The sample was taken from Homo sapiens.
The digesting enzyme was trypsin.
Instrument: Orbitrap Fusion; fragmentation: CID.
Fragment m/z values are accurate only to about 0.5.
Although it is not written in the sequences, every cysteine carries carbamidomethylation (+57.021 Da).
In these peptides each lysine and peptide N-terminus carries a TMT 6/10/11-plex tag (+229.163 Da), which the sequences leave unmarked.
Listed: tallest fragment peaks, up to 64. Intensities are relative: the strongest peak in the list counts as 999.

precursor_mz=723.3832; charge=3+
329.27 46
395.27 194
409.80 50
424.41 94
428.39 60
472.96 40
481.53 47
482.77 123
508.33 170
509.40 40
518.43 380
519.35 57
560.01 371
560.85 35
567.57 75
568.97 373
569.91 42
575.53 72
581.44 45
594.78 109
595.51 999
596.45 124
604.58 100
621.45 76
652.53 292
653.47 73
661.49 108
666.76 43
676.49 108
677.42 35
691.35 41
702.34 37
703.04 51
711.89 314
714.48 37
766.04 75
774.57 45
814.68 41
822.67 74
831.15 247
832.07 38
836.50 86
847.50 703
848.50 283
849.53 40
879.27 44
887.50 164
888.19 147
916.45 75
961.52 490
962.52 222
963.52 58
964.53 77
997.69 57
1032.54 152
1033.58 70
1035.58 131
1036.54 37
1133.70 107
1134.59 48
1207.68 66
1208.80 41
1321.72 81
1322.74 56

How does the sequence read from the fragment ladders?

At charge 3+, a precursor m/z of 723.3832 gives a neutral mass of 2167.128 Da.

In the y series, reading runs from the C-terminus and begins at water plus a proton (19.018):
y? 395.27: +376.25 = a stretch of undetermined residues
y? 508.33: +113.06 = L/I
y? 621.45: +113.12 = L/I
y? 847.50: +226.05 = possibly E + P, or L/I + L/I
y? 961.52: +114.02 = N
y? 1032.54: +71.02 = A
y? 1133.70: +101.16 = T
What is left from the last y ion to MH+: 1034.44 = a stretch of undetermined residues

We read the b series from the N-terminus, starting from a proton (1.007):
b1 329.27: +328.26 = V with the terminal +229.16
b2 428.39: +99.12 = V
b3 575.53: +147.14 = F
b4 676.49: +100.96 = T
b5 836.50: +160.01 = C(+57.02)
b6 964.53: +128.03 = Q
b7 1035.58: +71.05 = A
b9 1207.68: +172.10 = possibly A + T, or D + G
b10 1321.72: +114.04 = N

What the steps support is VVFTCQATAN<gap 226.05>LL<gap 376.25>; they leave the rest open. Each L may be isoleucine.

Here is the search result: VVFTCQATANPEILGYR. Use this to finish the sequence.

Gap 226.05 -> PE (226.095)
Gap 376.25 -> GYR (376.186)
Total: 2167.130 Da calculated, 2167.128 Da from the precursor.

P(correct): 0.99
Fragment annotation: 395.27 y3 +GYR, 508.33 y4 +L, 621.45 y5 +I, 847.50 y7 +PE, 424.41 y7^2, 961.52 y8 +N, 481.53 y8^2, 1032.54 y9 +A, 1133.70 y10 +T, 567.57 y10^2, 329.27 b1 +V, 428.39 b2 +V, 575.53 b3 +F, 676.49 b4 +T, 836.50 b5 +C, 964.53 b6 +Q, 482.77 b6^2, 1035.58 b7 +A, 518.43 b7^2, 568.97 b8^2 +T, 1207.68 b9 +A, 604.58 b9^2, 1321.72 b10 +N, 661.49 b10^2, 774.57 b12^2 +PE, 831.15 b13^2 +I, 887.50 b14^2 +L, 997.69 b16^2 +GY, 560.01 b8-H2O^2, 595.51 b9-H2O^2, 652.53 b10-H2O^2, 509.40 y4 iso1, 677.42 b4 iso1, 848.50 y7 iso1, 962.52 y8 iso1, 1033.58 y9 iso1, 1036.54 b7 iso1, 1134.59 y10 iso1, 1208.80 b9 iso1, 1322.74 b10 iso1